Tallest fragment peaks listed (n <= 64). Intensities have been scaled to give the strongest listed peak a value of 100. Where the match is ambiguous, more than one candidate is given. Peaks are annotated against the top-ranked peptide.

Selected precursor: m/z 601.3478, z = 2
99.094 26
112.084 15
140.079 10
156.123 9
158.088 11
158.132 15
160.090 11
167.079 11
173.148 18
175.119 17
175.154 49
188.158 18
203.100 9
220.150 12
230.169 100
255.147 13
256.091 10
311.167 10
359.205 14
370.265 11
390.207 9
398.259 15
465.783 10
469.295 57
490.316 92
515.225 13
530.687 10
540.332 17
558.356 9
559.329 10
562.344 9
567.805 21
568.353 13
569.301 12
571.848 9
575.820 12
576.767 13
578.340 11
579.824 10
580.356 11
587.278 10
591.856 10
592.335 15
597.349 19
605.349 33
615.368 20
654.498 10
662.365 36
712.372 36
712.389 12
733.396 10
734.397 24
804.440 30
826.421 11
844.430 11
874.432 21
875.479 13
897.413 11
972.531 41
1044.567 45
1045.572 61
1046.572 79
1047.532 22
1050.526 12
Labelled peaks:
175.119 y1 +R
605.349 y5
662.365 y6 +G
733.396 y7 +A
804.440 y8 +A
398.259 b3 +QLR
469.295 b4 +A
540.332 b5 +A
597.349 b6 +G
592.335 precursor-H2O++
Shortlist: {"QLRAAGLPYGR": "90%"}
Mass error: +6.9 ppm; Explained intensity: 18%; Bonds covered: 5 of 10; Residues whose order the peaks leave open: Q1-R3, L7-G10

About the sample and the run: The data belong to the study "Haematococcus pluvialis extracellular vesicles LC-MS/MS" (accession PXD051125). Sample conditions: organism: Haematococcus pluvialis; material: extracellular vesicles from culture medium; treatment: high light (350 µmol/m2/s) and sodium acetate (45 mM) stress; extract: exosome protein extraction kit, tryptic peptides; method: TMT labelling, HPLC fractionation, LC-MS/MS. For digestion, trypsin was used.